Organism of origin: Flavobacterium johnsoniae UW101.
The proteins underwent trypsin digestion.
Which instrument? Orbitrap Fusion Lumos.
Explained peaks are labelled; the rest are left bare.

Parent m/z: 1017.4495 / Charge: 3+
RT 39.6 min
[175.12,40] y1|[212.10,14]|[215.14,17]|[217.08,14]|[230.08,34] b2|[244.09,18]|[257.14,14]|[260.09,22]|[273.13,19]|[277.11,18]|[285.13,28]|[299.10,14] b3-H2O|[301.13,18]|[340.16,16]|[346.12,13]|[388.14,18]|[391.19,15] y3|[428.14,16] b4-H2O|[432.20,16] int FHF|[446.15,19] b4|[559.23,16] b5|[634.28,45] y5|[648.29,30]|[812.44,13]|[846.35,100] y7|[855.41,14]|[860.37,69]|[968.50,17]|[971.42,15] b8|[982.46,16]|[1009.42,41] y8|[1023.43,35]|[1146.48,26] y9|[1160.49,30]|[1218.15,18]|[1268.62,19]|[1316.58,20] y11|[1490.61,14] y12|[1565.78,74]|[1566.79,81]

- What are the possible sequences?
  NDSELQFHFLTDLC[+71.0371]GIHYPDNESER 90%